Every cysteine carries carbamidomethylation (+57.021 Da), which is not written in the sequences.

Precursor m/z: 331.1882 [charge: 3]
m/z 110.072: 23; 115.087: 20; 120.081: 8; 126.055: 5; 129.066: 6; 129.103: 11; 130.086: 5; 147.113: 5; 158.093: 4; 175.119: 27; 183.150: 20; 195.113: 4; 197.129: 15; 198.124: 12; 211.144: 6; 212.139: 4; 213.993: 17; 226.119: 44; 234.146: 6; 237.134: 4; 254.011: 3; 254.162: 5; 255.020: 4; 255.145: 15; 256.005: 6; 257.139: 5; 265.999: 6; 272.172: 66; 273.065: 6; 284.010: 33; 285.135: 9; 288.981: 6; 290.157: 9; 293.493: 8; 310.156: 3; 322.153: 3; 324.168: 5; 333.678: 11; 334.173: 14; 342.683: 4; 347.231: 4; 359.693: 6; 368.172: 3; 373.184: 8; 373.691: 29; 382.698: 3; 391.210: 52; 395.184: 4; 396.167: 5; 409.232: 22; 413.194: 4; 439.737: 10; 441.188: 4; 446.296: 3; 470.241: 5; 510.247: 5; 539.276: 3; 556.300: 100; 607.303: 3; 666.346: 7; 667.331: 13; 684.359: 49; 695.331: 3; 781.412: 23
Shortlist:
#1 LPPQFHPR | 0.99
Modifications: none; Formula: C47H70N14O10; Monoisotopic mass: 990.5399 Da; Precursor error: +2.9 ppm; Explained intensity: 68%; Bonds covered: 7 of 7; Organism: Homo sapiens; Precursor neutral mass: 990.543 Da
Interpreted peaks: y1 = 175.119, y2 = 272.172, y3 = 409.232, y4 = 556.300, y5 = 684.359, y5²⁺ = 342.683, y6 = 781.412, y6²⁺ = 391.210, y7²⁺ = 439.737, y7³⁺ = 293.493, b2 = 211.144, y1-NH3 = 158.093, y2-H2O = 254.162, y2-NH3 = 255.145, y4-NH3 = 539.276, y5-NH3 = 667.331, y5-NH3²⁺ = 334.173, y6-NH3²⁺ = 382.698, a2 = 183.150, int. PP = 195.113, int. PQ-CO = 198.124, int. PQ = 226.119, int. FH-CO = 257.139, int. FH = 285.135, int. QFH = 413.194, int. PPQF = 470.241, int. PQFH = 510.247, int. PPQFH = 607.303, Imm-H = 110.072, Imm-F = 120.081

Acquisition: Species sampled: Homo sapiens. Peptide fragmentation: HCD.